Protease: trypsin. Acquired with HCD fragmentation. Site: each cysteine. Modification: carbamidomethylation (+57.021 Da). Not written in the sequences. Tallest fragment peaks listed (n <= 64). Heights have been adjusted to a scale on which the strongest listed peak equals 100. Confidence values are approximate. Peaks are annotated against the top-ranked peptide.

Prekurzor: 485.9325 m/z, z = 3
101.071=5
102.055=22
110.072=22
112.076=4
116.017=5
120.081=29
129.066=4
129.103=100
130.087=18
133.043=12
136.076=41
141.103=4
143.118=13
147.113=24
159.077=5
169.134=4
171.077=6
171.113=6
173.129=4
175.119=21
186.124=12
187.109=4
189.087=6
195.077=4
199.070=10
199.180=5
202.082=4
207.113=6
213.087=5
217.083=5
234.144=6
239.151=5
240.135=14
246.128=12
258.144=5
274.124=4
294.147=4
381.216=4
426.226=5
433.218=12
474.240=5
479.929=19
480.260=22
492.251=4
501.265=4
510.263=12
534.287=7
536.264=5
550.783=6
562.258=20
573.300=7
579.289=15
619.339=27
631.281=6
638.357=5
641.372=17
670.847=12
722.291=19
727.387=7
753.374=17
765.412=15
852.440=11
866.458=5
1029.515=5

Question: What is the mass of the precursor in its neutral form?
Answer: 1454.776 Da = 3 × (m/z − 1.00728).

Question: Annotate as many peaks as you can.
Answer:
  147.113 y1 +K
  234.144 y2 +S
  381.216 y3 +F
  510.263 y4 +E
  638.357 y5 +K
  753.374 y6 +D
  866.458 y7 +L
  1029.515 y8 +Y
  550.783 y9^2+ +A
  129.103 y1-H2O
  130.087 y1-NH3
  492.251 y4-H2O
  239.151 b2-H2O
  240.135 b2-NH3
  120.081 b2-H2O^2+
  573.300 b5-NH3
  101.071 a1
  479.929 p-H2O^3+
  480.260 p-NH3^3+
  102.055 immonium E
  136.076 immonium Y

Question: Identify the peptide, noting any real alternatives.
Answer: QKVAYLDKEFSK - 99%

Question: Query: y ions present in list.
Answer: y1, y2, y3, y4, y5, y6, y7, y8 and y9.

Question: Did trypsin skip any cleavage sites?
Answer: Missed after K2 and K8; count 2.